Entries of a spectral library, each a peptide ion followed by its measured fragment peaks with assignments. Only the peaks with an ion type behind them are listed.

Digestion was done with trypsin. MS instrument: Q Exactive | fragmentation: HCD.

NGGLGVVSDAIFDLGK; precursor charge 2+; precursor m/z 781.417
1. 120.0810 : 736 <imm(F)>
2. 129.1026 : 205 <y1-H2O>
3. 147.1131 : 266 <y1>
4. 172.0719 : 443 <b2>
5. 204.1339 : 213 <y2>
6. 229.0935 : 999 <b3>
7. 317.2181 : 293 <y3>
8. 342.1772 : 128 <b4>
9. 382.1711 : 230 <b5-NH3>
10. 432.2445 : 327 <y4>
11. 481.2417 : 210 <b6-NH3>
12. 579.3174 : 388 <y5>
13. 692.3956 : 132 <y6>
14. 965.4922 : 486 <y9>
15. 1064.5647 : 570 <y10>
16. 1220.6530 : 400 <y12>
Reliability: secure, 99%

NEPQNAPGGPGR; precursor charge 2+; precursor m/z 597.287
1. 101.0716 : 40 <imm(Q)>
2. 102.0555 : 73 <imm(E)>
3. 112.0875 : 83 <imm(R-NH3)>
4. 158.0925 : 193 <y1-NH3>
5. 175.1194 : 814 <y1>
6. 198.1242 : 84 <int. PQ-CO>
7. 216.0983 : 312 <a2>
8. 226.0831 : 134 <b2-H2O>
9. 226.1192 : 352 <int. PQ>
10. 244.0939 : 146 <b2>
11. 340.1624 : 179 <int. PQN>
12. 411.2002 : 197 <int. PQNA>
13. 443.2350 : 77 <y5>
14. 467.2326 : 251 <y10-NH3^2+>
15. 475.7450 : 999 <y10^2+>
16. 540.2903 : 947 <y6>
17. 611.3294 : 268 <y7>
18. 725.3706 : 636 <y8>
19. 853.4323 : 147 <y9>
20. 950.4822 : 722 <y10>
Reliability: secure, 99%

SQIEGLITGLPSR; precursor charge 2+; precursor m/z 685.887
1. 101.0714 : 192 <imm(Q)>
2. 175.1196 : 248 <y1>
3. 216.0981 : 999 <b2>
4. 329.1798 : 139 <b3>
5. 359.2038 : 236 <y3>
6. 529.3122 : 204 <y5>
7. 743.4443 : 366 <y7>
8. 913.5509 : 528 <y9>
9. 1042.5938 : 506 <y10>
10. 1155.6761 : 340 <y11>
Reliability: secure, 99%

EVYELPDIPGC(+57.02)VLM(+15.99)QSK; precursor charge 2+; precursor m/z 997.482
1. 129.1027 : 34 <y1-H2O>
2. 130.0866 : 26 <y1-NH3>
3. 136.0759 : 289 <imm(Y)>
4. 147.1134 : 35 <y1>
5. 201.1244 : 97 <a2>
6. 213.0874 : 111 <int. PD>
7. 229.1175 : 195 <b2>
8. 243.1350 : 64 <int. EL>
9. 293.1136 : 378 <int. YE>
10. 326.1713 : 120 <int. LPD>
11. 374.1713 : 204 <b3-H2O>
12. 392.1832 : 195 <b3>
13. 406.1986 : 185 <int. YEL>
14. 439.2587 : 27 <int. LPDI>
15. 455.2141 : 30 <int. ELPD>
16. 493.2297 : 88 <a4>
17. 503.2142 : 108 <b4-H2O>
18. 509.2409 : 31 <y4>
19. 518.2523 : 32 <y9^2+>
20. 521.2251 : 460 <b4>
21. 606.3124 : 90 <a5>
22. 616.3023 : 29 <b5-H2O>
23. 622.3204 : 38 <y5>
24. 634.3118 : 144 <b5>
25. 680.8361 : 92 <y12^2+>
26. 737.3699 : 27 <y13^2+>
27. 737.8771 : 29 <y13^2+ M+1>
28. 846.3836 : 30 <b7>
29. 959.4578 : 34 <b8>
30. 971.4976 : 267 <y9-CH4SO>
31. 1035.4958 : 841 <y9>
32. 1148.5648 : 98 <y10>
33. 1296.6660 : 361 <y12-CH4SO>
34. 1342.6429 : 37 <y12-H2O>
35. 1360.6637 : 999 <y12>
36. 1473.7382 : 75 <y13>
Reliability: secure, 99%

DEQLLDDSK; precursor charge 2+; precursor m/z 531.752
1. 101.0715 : 130 <imm(Q)>
2. 102.0555 : 260 <imm(E)>
3. 129.1024 : 215 <y1-H2O>
4. 130.0865 : 97 <y1-NH3>
5. 147.1130 : 264 <y1>
6. 216.1342 : 115 <y2-H2O>
7. 217.0819 : 542 <a2>
8. 227.0664 : 516 <b2-H2O>
9. 234.1450 : 532 <y2>
10. 245.0770 : 999 <b2>
11. 349.1726 : 47 <y3>
12. 373.1346 : 108 <b3>
13. 464.2015 : 169 <y4>
14. 577.2835 : 175 <y5>
15. 690.3679 : 163 <y6>
Reliability: secure, 99%

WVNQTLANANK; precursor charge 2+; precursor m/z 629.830
1. 129.1027 : 170 <y1-H2O>
2. 130.0863 : 39 <y1-NH3>
3. 147.1134 : 65 <y1>
4. 159.0920 : 478 <imm(W)>
5. 186.0873 : 38 <int. AN>
6. 243.1092 : 115 <int. NQ>
7. 244.1304 : 36 <y2-NH3>
8. 258.1605 : 999 <a2>
9. 261.1571 : 92 <y2>
10. 286.1548 : 252 <b2>
11. 326.1462 : 37 <int. NQT-H2O>
12. 332.1924 : 69 <y3>
13. 344.1561 : 48 <int. NQT>
14. 383.1719 : 47 <b3-NH3>
15. 400.1988 : 78 <b3>
16. 429.2101 : 17 <y4-NH3>
17. 446.2363 : 153 <y4>
18. 517.2753 : 235 <y5>
19. 528.2715 : 40 <y10-NH3^2+>
20. 621.3209 : 79 <prec-NH3^2+>
21. 731.4064 : 302 <y7>
22. 841.4519 : 36 <y8-H2O>
23. 842.4378 : 92 <y8-NH3>
24. 859.4594 : 142 <y8>
25. 955.4907 : 40 <y9-H2O>
26. 956.4827 : 141 <y9-NH3>
27. 973.5070 : 777 <y9>
28. 1055.5505 : 34 <y10-NH3>
29. 1072.5752 : 135 <y10>
Reliability: secure, 99%